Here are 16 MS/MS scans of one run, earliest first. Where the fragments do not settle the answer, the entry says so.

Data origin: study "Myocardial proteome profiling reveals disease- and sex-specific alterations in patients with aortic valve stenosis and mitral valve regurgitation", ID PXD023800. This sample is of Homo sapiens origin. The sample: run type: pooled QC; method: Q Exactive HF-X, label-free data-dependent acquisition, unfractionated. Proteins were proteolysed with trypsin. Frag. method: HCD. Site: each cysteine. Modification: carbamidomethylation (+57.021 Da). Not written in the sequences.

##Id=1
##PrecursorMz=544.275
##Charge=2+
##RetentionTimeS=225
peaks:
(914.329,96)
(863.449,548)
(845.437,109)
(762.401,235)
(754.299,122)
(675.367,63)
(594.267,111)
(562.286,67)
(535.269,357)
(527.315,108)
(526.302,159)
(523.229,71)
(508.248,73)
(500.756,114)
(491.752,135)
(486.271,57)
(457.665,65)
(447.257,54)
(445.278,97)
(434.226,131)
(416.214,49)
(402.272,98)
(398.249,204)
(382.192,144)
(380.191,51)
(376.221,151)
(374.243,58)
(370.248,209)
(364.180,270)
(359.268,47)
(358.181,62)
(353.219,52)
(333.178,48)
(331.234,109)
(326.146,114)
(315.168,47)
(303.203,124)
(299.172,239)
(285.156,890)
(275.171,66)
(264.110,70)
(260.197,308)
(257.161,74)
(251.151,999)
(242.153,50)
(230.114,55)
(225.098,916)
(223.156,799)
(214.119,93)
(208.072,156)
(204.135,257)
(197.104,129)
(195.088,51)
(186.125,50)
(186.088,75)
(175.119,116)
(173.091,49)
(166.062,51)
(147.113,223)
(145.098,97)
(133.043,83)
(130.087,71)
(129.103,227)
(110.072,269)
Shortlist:
1. SHTSIQTEGK (99%)
Formula: C44H74N14O18; From protein: Catenin alpha-3 (CTNNA3, Q9UI47); Location: 647-656; Organism: Homo sapiens; Measured neutral mass: 1086.535 Da
Ions assigned: 110.072 [imm. H] | 129.103 [y1-18] | 130.087 [y1-17] | 147.113 [y1] | 186.125 [y2-18] | 197.104 [a2] | 204.135 [y2] | 225.098 [b2] | 315.168 [y3-18] | 326.146 [b3] | 333.178 [y3] | 416.214 [y4-18] | 434.226 [y4] | 491.752 [y9-18(2+)] | 500.756 [y9(2+)] | 508.248 [b5-18] | 535.269 [precursor-18(2+)] | 562.286 [y5] | 675.367 [y6] | 762.401 [y7] | 845.437 [y8-18] | 863.449 [y8]

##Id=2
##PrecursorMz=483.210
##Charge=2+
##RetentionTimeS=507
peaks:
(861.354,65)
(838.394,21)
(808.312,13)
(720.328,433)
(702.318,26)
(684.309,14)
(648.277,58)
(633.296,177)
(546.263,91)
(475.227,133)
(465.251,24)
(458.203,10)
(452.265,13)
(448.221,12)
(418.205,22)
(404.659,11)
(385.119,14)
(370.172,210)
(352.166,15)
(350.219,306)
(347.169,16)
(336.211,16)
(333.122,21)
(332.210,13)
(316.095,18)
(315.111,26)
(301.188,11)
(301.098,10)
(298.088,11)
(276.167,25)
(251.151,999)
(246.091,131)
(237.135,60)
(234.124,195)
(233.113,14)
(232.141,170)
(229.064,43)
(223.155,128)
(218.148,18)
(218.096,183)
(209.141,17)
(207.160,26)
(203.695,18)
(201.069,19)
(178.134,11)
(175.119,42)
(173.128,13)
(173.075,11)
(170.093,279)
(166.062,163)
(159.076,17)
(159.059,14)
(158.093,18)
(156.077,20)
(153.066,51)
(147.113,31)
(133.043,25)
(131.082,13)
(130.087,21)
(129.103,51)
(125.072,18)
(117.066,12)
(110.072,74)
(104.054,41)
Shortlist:
1. NMSSAGADGR (99%)
Formula: C35H60N14O16S; From protein: Plakophilin-2 (PKP2, Q99959); Location: 564-573; Organism: Homo sapiens; Measured neutral mass: 964.405 Da
Ions assigned: 104.054 [imm. M] | 158.093 [y1-17] | 175.119 [y1] | 218.096 [a2] | 229.064 [b2-17] | 232.141 [y2] | 246.091 [b2] | 315.111 [b3-18] | 316.095 [b3-17] | 333.122 [b3] | 347.169 [y3] | 418.205 [y4] | 458.203 [y5-17] | 475.227 [y5] | 546.263 [y6] | 633.296 [y7] | 702.318 [y8-18] | 720.328 [y8]

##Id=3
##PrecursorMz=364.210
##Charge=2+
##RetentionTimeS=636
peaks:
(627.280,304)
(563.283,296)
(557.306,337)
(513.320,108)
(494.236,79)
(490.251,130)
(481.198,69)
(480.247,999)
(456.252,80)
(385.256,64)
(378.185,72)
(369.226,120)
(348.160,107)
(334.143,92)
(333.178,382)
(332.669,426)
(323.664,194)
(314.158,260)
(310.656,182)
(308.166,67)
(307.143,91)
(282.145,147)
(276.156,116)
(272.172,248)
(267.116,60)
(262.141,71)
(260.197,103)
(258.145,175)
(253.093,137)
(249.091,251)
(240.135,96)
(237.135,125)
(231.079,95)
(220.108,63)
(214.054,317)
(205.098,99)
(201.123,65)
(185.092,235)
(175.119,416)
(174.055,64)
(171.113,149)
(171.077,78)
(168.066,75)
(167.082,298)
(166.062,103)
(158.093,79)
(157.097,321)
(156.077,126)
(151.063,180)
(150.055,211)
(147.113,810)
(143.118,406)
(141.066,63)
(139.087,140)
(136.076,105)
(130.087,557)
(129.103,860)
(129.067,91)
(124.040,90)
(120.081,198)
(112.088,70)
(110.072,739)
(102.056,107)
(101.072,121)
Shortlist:
1. AVTSPPR (90%)
Formula: C31H54N10O10; From protein: Titin (TTN, Q8WZ42); Location: 33586-33592; Organism: Homo sapiens; Measured neutral mass: 726.405 Da
Ions assigned: 112.088 [imm. R-17] | 143.118 [a2] | 158.093 [y1-17] | 171.113 [b2] | 175.119 [y1] | 272.172 [y2] | 369.226 [y3] | 557.306 [y5]

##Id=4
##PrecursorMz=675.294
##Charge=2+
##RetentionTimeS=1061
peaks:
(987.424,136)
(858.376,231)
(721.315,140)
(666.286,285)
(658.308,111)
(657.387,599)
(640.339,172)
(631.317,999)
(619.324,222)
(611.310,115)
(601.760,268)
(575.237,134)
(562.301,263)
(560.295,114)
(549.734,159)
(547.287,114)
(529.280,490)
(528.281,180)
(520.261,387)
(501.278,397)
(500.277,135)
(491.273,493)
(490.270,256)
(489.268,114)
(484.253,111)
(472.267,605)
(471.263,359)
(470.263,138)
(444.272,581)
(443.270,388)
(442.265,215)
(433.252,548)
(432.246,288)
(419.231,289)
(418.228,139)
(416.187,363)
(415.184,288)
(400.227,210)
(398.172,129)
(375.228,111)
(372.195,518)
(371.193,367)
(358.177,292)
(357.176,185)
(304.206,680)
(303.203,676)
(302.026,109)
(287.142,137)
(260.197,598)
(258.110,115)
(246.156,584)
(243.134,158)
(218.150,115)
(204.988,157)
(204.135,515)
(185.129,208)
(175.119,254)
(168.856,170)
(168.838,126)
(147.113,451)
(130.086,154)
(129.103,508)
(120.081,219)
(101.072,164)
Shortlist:
1. FSQEHEEMNAK (90%)
Formula: C56H84N16O21S; From protein: Filamin-A-interacting protein 1 (FILIP1, Q7Z7B0); Location: 310-320; Organism: Homo sapiens; Measured neutral mass: 1348.573 Da
Ions assigned: 101.072 [imm. Q] | 120.081 [imm. F] | 129.103 [y1-18] | 130.086 [y1-17] | 147.113 [y1] | 218.150 [y2] | 549.734 [y9-17(2+)] | 601.760 [y10(2+)] | 666.286 [precursor-18(2+)] | 721.315 [y6] | 858.376 [y7] | 987.424 [y8]

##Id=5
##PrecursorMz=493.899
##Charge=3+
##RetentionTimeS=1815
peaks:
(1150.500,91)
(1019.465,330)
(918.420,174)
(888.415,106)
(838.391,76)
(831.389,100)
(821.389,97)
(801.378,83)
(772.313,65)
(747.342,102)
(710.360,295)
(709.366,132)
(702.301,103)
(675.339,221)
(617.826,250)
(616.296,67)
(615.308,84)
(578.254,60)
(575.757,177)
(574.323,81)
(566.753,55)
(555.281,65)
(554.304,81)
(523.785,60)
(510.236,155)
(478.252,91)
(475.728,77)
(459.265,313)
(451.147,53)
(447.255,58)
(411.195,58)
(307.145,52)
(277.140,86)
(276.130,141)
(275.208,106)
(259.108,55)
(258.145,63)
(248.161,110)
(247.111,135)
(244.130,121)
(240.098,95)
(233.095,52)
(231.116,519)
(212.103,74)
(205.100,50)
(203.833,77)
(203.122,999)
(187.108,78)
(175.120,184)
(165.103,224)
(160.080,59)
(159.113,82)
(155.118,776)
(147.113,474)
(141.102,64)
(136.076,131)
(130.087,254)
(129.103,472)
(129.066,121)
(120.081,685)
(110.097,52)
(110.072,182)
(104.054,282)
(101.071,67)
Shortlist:
1. VMVMTSSEHTETK (99%)
Formula: C60H102N16O23S2; From protein: Xin actin-binding repeat-containing protein 2 (XIRP2, A4UGR9); Location: 2291-2303; Organism: Homo sapiens; Measured neutral mass: 1478.675 Da
Ions assigned: 104.054 [imm. M] | 110.072 [imm. H] | 129.103 [y1-18] | 130.087 [y1-17] | 147.113 [y1] | 203.122 [a2] | 231.116 [b2] | 248.161 [y2] | 478.252 [y4] | 510.236 [y9(2+)] | 566.753 [y10-18(2+)] | 575.757 [y10(2+)] | 615.308 [y5] | 831.389 [y7] | 918.420 [y8] | 1019.465 [y9] | 1150.500 [y10]

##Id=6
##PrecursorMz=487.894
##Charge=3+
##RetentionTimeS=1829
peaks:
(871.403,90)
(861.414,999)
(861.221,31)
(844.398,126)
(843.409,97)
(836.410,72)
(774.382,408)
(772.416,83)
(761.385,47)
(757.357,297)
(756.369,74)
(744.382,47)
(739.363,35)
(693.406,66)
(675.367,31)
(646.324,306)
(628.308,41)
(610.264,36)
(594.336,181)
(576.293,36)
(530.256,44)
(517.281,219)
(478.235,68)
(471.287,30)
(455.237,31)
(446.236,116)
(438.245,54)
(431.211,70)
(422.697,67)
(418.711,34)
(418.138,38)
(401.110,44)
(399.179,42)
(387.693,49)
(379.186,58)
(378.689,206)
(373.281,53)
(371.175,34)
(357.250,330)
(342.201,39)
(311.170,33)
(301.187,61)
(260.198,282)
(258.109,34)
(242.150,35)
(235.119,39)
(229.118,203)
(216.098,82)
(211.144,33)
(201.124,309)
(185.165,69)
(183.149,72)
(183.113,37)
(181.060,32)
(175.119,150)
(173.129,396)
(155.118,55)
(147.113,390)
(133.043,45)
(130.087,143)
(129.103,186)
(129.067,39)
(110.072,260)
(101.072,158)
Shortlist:
1. AGTNMM[Oxidation]M[Oxidation]VGVHGPK (35%)
2. AGTNM[Oxidation]MM[Oxidation]VGVHGPK (30%)
3. AGTNM[Oxidation]M[Oxidation]MVGVHGPK (25%)
These differ only in where the modification sits.
From protein: Filamin-C (FLNC, Q14315); Location: 2663-2676; Organism: Homo sapiens; Measured neutral mass: 1460.660 Da
Ions assigned for the leading candidate: 101.072 [a2] | 110.072 [imm. H] | 129.067 [b2] | 129.103 [y1-18] | 130.087 [y1-17] | 147.113 [y1] | 301.187 [y3] | 438.245 [y4] | 594.336 [y6] | 693.406 [y7]
Likely also present: LSQECPIK, charge 2, m/z 487.75; its peaks: 201.124 [b2] | 260.198 [y2] | 357.250 [y3] | 517.281 [y4] | 646.324 [y5] | 774.382 [y6] | 861.414 [y7]

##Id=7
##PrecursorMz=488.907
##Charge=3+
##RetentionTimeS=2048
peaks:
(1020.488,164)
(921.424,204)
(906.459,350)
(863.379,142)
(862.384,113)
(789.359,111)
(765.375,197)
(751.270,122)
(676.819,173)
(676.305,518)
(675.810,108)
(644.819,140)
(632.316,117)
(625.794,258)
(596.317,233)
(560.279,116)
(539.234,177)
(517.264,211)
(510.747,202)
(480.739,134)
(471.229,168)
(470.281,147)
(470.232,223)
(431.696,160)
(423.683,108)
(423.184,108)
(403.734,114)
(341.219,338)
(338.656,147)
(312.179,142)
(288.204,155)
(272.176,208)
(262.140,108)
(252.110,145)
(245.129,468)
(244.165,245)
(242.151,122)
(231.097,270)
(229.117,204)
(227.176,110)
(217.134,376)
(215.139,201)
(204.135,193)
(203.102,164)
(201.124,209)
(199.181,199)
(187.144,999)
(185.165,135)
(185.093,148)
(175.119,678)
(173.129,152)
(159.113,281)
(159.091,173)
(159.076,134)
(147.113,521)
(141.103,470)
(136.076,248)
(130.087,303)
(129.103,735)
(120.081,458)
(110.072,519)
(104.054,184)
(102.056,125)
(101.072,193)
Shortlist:
1. TITEVDEEHVHR (90%)
Formula: C61H97N19O23; From protein: Unconventional myosin-XVIIIb (MYO18B, Q8IUG5); Location: 553-564; Organism: Homo sapiens; Measured neutral mass: 1463.699 Da
Ions assigned: 102.056 [imm. E] | 110.072 [imm. H] | 175.119 [y1] | 187.144 [a2] | 215.139 [b2] | 312.179 [y2] | 510.747 [y8(2+)] | 625.794 [y10(2+)] | 789.359 [y6-17] | 921.424 [y7] | 1020.488 [y8]

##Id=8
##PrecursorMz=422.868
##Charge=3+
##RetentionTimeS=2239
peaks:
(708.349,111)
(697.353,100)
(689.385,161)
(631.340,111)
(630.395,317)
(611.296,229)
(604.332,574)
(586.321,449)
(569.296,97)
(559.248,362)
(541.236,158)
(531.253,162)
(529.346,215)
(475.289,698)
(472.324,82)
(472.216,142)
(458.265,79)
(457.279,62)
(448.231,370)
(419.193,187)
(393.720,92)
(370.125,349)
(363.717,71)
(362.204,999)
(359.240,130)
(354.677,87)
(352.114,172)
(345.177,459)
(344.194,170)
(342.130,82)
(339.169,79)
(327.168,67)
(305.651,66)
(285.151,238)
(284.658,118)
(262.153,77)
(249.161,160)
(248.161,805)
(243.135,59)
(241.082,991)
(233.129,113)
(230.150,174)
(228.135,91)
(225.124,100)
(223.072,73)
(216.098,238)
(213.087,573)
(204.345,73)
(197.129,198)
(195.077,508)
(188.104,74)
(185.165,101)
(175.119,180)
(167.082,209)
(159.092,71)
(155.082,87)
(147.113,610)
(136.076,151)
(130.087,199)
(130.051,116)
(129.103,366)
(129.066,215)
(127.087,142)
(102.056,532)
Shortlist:
1. REEGSPYWSR (90%)
Formula: C55H79N17O18; From protein: Titin (TTN, Q8WZ42); Location: 16565-16574; Organism: Homo sapiens; Measured neutral mass: 1265.582 Da
Ions assigned: 102.056 [imm. E] | 136.076 [imm. Y] | 159.092 [imm. W] | 175.119 [y1] | 262.153 [y2] | 354.677 [y5(2+)] | 448.231 [y3] | 472.216 [b4] | 531.253 [a5] | 541.236 [b5-18] | 559.248 [b5] | 611.296 [y4] | 708.349 [y5]

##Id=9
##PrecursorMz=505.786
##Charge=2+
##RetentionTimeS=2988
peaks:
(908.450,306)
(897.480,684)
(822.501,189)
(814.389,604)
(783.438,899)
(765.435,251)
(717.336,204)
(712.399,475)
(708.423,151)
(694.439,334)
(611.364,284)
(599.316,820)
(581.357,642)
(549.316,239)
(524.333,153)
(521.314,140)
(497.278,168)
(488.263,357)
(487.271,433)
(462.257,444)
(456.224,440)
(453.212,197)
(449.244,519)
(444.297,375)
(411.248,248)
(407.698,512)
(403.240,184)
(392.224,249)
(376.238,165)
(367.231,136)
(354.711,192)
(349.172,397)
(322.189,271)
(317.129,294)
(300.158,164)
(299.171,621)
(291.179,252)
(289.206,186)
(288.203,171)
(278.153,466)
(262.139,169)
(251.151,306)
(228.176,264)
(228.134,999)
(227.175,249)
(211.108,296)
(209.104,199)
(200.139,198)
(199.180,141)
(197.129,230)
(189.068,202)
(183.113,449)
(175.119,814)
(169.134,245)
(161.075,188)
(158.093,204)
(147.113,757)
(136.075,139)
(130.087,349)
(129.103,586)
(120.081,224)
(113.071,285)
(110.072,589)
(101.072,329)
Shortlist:
1. LNALHLSDK (99%)
Formula: C44H75N13O14; From protein: Nebulin-related-anchoring protein (NRAP, Q86VF7); Location: 1505-1513; Organism: Homo sapiens; Measured neutral mass: 1009.557 Da
Ions assigned: 110.072 [imm. H] | 129.103 [y1-18] | 130.087 [y1-17] | 147.113 [y1] | 200.139 [a2] | 211.108 [b2-17] | 228.134 [b2] | 251.151 [int(LH)] | 262.139 [y2] | 299.171 [b3] | 300.158 [y5(2+)] | 322.189 [int(ALH)] | 349.172 [y3] | 392.224 [y7(2+)] | 449.244 [y8(2+)] | 453.212 [int(HLSD)] | 462.257 [y4] | 549.316 [b5] | 599.316 [y5] | 712.399 [y6] | 783.438 [y7] | 897.480 [y8]
Likely also present: QEYDESGPSIVHR, charge 3, m/z 506.24; its peaks: 175.119 [y1] | 411.248 [y3] | 524.333 [y4] | 611.364 [y5] | 765.435 [y7]

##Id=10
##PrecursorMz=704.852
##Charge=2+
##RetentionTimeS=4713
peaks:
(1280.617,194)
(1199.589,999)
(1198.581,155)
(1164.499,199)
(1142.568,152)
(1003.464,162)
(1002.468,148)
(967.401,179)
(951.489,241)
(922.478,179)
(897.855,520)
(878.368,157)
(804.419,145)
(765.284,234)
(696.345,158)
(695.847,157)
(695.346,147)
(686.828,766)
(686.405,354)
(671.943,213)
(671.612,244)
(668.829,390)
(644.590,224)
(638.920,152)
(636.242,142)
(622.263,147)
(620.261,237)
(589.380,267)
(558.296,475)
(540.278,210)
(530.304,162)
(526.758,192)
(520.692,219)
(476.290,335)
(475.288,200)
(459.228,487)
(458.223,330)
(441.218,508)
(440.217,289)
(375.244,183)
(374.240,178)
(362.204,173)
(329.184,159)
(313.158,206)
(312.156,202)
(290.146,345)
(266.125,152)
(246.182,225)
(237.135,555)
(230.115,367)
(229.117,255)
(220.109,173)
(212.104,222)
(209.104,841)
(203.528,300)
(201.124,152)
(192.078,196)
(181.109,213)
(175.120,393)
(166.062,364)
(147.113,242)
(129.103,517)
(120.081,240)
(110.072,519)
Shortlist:
1. KDDVFNSIQSAGK (90%)
Formula: C60H97N17O22; From protein: Xin actin-binding repeat-containing protein 2 (XIRP2, A4UGR9); Location: 1932-1944; Organism: Homo sapiens; Measured neutral mass: 1407.689 Da
Ions assigned: 120.081 [imm. F] | 129.103 [y1-18] | 147.113 [y1] | 362.204 [y4] | 440.217 [b4-18] | 458.223 [b4] | 695.847 [precursor-18(2+)] | 696.345 [precursor-17(2+)] | 804.419 [y8] | 951.489 [y9] | 1280.617 [y12]

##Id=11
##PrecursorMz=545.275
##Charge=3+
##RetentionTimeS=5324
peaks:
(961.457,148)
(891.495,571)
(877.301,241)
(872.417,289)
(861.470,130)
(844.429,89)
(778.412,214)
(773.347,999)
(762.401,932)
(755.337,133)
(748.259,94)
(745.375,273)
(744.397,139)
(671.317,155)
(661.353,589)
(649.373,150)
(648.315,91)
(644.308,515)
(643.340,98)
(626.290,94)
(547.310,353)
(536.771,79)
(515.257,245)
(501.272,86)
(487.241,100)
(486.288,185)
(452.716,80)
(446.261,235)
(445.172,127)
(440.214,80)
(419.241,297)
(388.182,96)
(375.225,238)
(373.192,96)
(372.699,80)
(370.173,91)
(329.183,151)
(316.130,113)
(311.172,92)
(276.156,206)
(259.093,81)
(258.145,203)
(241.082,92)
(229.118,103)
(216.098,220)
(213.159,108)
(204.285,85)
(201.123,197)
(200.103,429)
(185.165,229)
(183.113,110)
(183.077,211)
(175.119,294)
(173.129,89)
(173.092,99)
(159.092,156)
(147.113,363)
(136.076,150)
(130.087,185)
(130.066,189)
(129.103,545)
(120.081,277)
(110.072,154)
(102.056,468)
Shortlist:
1. KAEWEEVTNTAVEK (99%)
Formula: C71H112N18O26; From protein: Titin (TTN, Q8WZ42); Location: 16470-16483; Organism: Homo sapiens; Measured neutral mass: 1632.803 Da
Ions assigned: 102.056 [imm. E] | 129.103 [y1-18] | 130.066 [y2-17(2+)] | 130.087 [y1-17] | 147.113 [y1] | 159.092 [imm. W] | 173.092 [int(TA)] | 173.129 [int(VT-28)] | 183.113 [b2-17] | 201.123 [int(VT)] | 216.098 [int(TN)] | 229.118 [int(EV)] | 241.082 [int(EE-18)] | 258.145 [y2-18] | 259.093 [int(EE)] | 276.156 [y2] | 311.172 [b3-18] | 316.130 [int(EW)] | 329.183 [b3] | 372.699 [y7-18(2+)] | 373.192 [y7-17(2+)] | 375.225 [y3] | 388.182 [int(TNTA)] | 445.172 [int(EWE)] | 446.261 [y4] | 487.241 [b8(2+)] | 515.257 [b4] | 547.310 [y5] | 626.290 [b5-18] | 643.340 [y6-18] | 644.308 [b5] | 661.353 [y6] | 671.317 [b12-17(2+)] | 744.397 [y7-18] | 745.375 [y7-17] | 755.337 [b6-18] | 762.401 [y7] | 773.347 [b6] | 861.470 [y8] | 872.417 [b7]

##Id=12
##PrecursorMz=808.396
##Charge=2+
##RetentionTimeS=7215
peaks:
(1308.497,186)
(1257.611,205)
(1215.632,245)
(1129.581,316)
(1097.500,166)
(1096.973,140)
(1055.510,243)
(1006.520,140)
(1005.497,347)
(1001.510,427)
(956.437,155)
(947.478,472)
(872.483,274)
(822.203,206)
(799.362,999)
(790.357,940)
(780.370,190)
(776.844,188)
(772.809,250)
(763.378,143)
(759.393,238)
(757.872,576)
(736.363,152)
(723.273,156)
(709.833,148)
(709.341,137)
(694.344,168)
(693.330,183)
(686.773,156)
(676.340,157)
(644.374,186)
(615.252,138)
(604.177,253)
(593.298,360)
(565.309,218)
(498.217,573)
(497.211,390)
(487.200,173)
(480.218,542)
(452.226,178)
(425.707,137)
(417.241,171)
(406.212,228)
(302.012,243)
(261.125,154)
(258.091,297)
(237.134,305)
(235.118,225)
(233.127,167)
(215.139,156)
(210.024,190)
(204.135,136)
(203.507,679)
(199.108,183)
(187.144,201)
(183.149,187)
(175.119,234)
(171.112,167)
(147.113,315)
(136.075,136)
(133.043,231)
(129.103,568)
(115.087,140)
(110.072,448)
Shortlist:
1. TPCQQELDQVLER (99%)
Formula: C66H110N20O25S; From protein: Insulin-like growth factor-binding protein 2 (IGFBP2, P18065); Location: 225-237; Organism: Homo sapiens; Measured neutral mass: 1614.777 Da
Ions assigned: 133.043 [imm. C(cam)] | 171.112 [a2] | 175.119 [y1] | 199.108 [b2] | 417.241 [y3] | 487.200 [b4] | 615.252 [b5] | 644.374 [y5] | 709.341 [y11(2+)] | 757.872 [y12(2+)] | 759.393 [y6] | 872.483 [y7] | 1001.510 [y8] | 1129.581 [y9]

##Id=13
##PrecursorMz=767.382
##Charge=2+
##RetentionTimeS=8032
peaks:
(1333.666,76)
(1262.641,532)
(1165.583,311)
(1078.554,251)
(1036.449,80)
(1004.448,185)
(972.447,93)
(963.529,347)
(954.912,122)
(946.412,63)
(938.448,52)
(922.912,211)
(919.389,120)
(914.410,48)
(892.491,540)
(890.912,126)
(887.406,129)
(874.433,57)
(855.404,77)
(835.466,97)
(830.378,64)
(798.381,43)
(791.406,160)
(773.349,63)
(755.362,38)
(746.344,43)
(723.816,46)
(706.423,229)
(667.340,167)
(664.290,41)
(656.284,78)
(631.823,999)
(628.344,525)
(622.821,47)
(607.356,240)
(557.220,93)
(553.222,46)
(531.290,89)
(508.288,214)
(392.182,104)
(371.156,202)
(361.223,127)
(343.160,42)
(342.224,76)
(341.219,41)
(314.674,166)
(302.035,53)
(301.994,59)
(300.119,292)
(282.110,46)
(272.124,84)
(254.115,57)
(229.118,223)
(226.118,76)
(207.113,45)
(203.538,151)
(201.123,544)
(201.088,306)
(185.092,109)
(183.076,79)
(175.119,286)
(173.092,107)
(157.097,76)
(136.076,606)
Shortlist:
1. EAAPSDAGEVVFSVR (99%)
Formula: C66H104N18O24; From protein: Obscurin (OBSCN, Q5VST9); Location: 2798-2812; Organism: Homo sapiens; Measured neutral mass: 1532.749 Da
Ions assigned: 157.097 [int(PS-28)] | 173.092 [a2] | 175.119 [y1] | 183.076 [b2-18] | 185.092 [int(PS)] | 201.088 [b2] | 201.123 [int(EV-28)] | 229.118 [int(EV)] | 254.115 [b3-18] | 272.124 [b3] | 282.110 [int(PSD-18)] | 300.119 [int(PSD)] | 361.223 [y3] | 371.156 [int(APSD)] | 508.288 [y4] | 553.222 [b6-18] | 557.220 [int(PSDAGE)] | 607.356 [y5] | 622.821 [y12-18(2+)] | 631.823 [y12(2+)] | 667.340 [y13(2+)] | 706.423 [y6] | 835.466 [y7] | 892.491 [y8] | 963.529 [y9] | 1078.554 [y10] | 1165.583 [y11] | 1262.641 [y12] | 1333.666 [y13]

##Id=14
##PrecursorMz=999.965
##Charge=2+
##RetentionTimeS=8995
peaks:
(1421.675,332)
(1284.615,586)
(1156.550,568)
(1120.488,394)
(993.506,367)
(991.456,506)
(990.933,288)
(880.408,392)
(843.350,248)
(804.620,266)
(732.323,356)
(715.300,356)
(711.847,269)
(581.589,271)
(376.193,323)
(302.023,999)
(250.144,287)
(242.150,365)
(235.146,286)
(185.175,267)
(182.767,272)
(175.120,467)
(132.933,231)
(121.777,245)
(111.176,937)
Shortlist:
1. YVDEAHQYILEFDGGSR (90%)
Formula: C89H127N23O30; From protein: Ryanodine receptor 2 (RYR2, Q92736); Location: 2932-2948; Organism: Homo sapiens; Measured neutral mass: 1997.915 Da
Ions assigned: 175.120 [y1] | 235.146 [a2] | 376.193 [y4] | 715.300 [b6] | 843.350 [b7] | 880.408 [y8] | 990.933 [precursor-18(2+)] | 991.456 [precursor-17(2+)] | 993.506 [y9] | 1156.550 [y10] | 1284.615 [y11] | 1421.675 [y12]

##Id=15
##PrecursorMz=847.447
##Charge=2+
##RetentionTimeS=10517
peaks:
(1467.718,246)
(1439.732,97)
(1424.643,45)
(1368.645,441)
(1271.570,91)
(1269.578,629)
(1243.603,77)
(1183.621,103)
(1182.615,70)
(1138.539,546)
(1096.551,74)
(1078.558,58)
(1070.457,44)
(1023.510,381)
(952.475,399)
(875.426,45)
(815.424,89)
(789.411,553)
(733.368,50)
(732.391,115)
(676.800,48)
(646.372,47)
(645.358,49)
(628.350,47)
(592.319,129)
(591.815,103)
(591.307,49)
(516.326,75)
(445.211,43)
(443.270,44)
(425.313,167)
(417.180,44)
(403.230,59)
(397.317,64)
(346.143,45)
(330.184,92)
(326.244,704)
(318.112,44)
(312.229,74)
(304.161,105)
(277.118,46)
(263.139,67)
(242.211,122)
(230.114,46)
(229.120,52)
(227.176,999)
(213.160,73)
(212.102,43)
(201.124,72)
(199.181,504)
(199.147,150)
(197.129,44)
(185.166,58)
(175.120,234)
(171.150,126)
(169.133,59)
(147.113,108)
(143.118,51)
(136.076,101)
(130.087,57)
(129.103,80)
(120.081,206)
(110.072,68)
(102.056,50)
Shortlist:
1. IIVVMDAYGSELVER (99%)
Formula: C75H124N18O24S; From protein: Long-chain-fatty-acid--CoA ligase 1 (ACSL1, P33121); Location: 223-237; Organism: Homo sapiens; Measured neutral mass: 1692.879 Da
Ions assigned: 102.056 [imm. E] | 136.076 [imm. Y] | 175.120 [y1] | 185.166 [int(IV-28)] | 199.181 [a2] | 201.124 [int(VE-28)] | 213.160 [int(IV)] | 227.176 [b2] | 229.120 [int(VE)] | 304.161 [y2] | 312.229 [int(IVV)] | 318.112 [int(MDA)] | 326.244 [b3] | 330.184 [int(VVM)] | 346.143 [int(VMD)] | 397.317 [a4] | 403.230 [y3] | 417.180 [int(VMDA)] | 425.313 [b4] | 443.270 [int(IVVM)] | 445.211 [int(VVMD)] | 645.358 [y5] | 732.391 [y6] | 789.411 [y7] | 952.475 [y8] | 1023.510 [y9] | 1138.539 [y10] | 1269.578 [y11] | 1368.645 [y12] | 1467.718 [y13]

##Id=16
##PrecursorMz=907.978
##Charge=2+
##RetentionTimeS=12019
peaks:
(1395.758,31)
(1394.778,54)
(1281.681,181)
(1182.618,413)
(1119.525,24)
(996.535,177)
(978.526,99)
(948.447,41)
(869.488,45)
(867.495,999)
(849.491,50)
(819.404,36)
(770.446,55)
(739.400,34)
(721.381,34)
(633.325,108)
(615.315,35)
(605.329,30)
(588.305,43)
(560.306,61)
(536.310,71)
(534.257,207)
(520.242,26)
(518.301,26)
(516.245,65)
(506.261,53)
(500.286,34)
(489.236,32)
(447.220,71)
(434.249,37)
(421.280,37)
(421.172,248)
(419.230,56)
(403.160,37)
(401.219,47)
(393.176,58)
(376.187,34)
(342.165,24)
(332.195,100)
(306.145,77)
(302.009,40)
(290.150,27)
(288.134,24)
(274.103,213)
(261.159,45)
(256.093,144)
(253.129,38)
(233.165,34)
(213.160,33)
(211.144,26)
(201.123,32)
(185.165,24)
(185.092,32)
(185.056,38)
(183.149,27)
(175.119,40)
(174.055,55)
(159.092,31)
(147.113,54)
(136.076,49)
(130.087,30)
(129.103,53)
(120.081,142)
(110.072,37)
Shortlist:
1. DSAFLVWEPPIIDGGAK (90%)
Formula: C85H127N19O25; From protein: Titin (TTN, Q8WZ42); Location: 25057-25073; Organism: Homo sapiens; Measured neutral mass: 1813.941 Da
Ions assigned: 120.081 [imm. F] | 129.103 [y1-18] | 130.087 [y1-17] | 147.113 [y1] | 159.092 [imm. W] | 183.149 [int(PI-28)] | 185.056 [b2-18] | 185.165 [int(LV-28)] | 201.123 [y2-17] | 211.144 [int(PI)] | 213.160 [int(LV)] | 233.165 [int(FL-28)] | 256.093 [b3-18] | 261.159 [int(FL)] | 274.103 [b3] | 288.134 [int(SAF-18)] | 306.145 [int(SAF)] | 332.195 [y4] | 393.176 [a4] | 403.160 [b4-18] | 419.230 [int(SAFL)] | 421.172 [b4] | 421.280 [int(PPII)] | 434.249 [y9(2+)] | 447.220 [y5] | 506.261 [a5] | 516.245 [b5-18] | 534.257 [b5] | 536.310 [int(PPIID)] | 560.306 [y6] | 605.329 [a6] | 615.315 [b6-18] | 633.325 [b6] | 770.446 [y8] | 819.404 [b7] | 849.491 [y9-18] | 867.495 [y9] | 948.447 [b8] | 978.526 [y10-18] | 996.535 [y10] | 1182.618 [y11] | 1281.681 [y12] | 1394.778 [y13]